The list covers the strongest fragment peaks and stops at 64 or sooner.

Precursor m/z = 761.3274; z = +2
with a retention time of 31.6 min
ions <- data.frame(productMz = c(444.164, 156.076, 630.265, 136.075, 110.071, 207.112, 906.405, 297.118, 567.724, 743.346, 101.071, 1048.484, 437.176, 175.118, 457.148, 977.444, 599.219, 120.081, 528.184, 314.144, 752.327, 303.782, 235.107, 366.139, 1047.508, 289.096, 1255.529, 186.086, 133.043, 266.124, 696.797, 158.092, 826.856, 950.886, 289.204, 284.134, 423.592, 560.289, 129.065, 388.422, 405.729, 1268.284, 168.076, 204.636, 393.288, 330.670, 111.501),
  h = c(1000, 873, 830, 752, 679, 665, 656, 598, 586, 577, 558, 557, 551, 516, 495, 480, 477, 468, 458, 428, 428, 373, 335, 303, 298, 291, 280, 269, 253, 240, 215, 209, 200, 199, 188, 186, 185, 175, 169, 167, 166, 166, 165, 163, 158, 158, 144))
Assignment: QGQC[+57.0215]AAYLSVC[+57.0215]QH (0.99)
PTMs: carbamidomethylation on C4 and carbamidomethylation on C11; Formula: C62H96N20O21S2; Share of listed intensity explained: 68%; Bond coverage: 10 of 12; Source protein: Uncharacterized protein LOC116303960 (LOC116303960, A0A6P8IT64); Neutral mass: 1520.640 Da
Fragment ions:
444.164,y3
156.076,y1
630.265,y5
136.075,imm(Y)
110.071,imm(H)
207.112,int(AY-CO)
906.405,y7
297.118,b3-NH3
743.346,y6
101.071,a1
1048.484,y9
457.148,b4-NH3
977.444,y8
599.219,b6-NH3
528.184,b5-NH3
314.144,b3
752.327,parent-H2O++
235.107,int(AY)
289.096,int(QC[+57.0215])
186.086,b2
133.043,imm(C(cam))
266.124,y2-H2O
158.092,a2
284.134,y2
168.076,b2-H2O

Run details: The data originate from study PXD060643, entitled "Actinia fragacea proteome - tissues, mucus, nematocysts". Material from Actinia fragacea was analysed. Digested with trypsin. MS/MS on Q Exactive HF, fragmentation by HCD.